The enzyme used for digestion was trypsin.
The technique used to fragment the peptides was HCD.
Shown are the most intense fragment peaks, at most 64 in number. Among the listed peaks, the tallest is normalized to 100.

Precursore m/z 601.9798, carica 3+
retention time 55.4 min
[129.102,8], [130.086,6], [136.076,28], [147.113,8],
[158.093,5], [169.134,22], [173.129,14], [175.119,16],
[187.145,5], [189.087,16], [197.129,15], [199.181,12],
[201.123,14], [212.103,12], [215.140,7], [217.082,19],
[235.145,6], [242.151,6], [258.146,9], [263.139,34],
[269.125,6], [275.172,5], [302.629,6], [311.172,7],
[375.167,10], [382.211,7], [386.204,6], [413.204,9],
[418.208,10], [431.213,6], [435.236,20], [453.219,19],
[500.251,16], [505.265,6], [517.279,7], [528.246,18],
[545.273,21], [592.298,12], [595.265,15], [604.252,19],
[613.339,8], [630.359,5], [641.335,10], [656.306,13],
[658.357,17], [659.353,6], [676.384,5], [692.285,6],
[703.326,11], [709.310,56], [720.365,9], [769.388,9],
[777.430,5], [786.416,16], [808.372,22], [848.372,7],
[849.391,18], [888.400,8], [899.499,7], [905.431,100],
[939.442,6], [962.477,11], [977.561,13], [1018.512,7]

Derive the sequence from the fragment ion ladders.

The 3+ precursor ion, m/z 601.9798, has neutral mass 1802.918 Da.

Reading the y ions from the C-terminus, with water plus a proton (19.018) as the start:
y1 175.119: +156.101 = R
y3 435.236: +260.117 = perhaps L/I + M(+15.99), or P + Y (order unknown)
y4 595.265: +160.029 = C(+57.02)
y5 709.310: +114.045 = N
y6 808.372: +99.062 = V
y7 905.431: +97.059 = P
y8 1018.512: +113.081 = L/I
Difference between MH+ and the last y ion: 785.41 = residues not identified by this step

b series, read from the N-terminus, starting from a proton (1.007):
b(n) 382.211: +381.204 = residues not identified by this step
b(n) 545.273: +163.062 = Y
b(n) 658.357: +113.084 = L/I
b(n) 786.416: +128.059 = Q
b(n) 899.499: +113.083 = L/I

So far the sequence reads [381.204 Da]YLQLPVNC(+57.02)[260.117 Da]R, with masses in place of the unread parts. L stands for leucine or isoleucine, which have the same mass.

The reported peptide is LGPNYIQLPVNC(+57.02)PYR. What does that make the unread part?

Gap 381.204 -> LGPN (381.201)
Gap 260.117 -> PY (260.116)
Total: 1802.914 Da calculated, 1802.918 Da from the precursor.

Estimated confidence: 0.90
Alternative assignments: LGPNYLQIPVNC(+57.02)PYR (0.05)
Fragment ions, taking the likeliest candidate: immonium Y 136.076; y1-NH3 158.093; internal PV-CO 169.134; y1 175.119; internal PV 197.129; internal PN 212.103; internal IQ 242.151; internal GPN 269.125; internal PVN 311.172; internal PNY 375.167; b4 382.211; y3-NH3 418.208; y3 435.236; y7++ 453.219; a5 517.279; b5-NH3 528.246; b5 545.273; y4 595.265; a6 630.359; b6-NH3 641.335; b6 658.357; y5-NH3 692.285; y5 709.310; b7-NH3 769.388; b7 786.416; y6 808.372; y7-NH3 888.400; b8 899.499; y7 905.431; y8 1018.512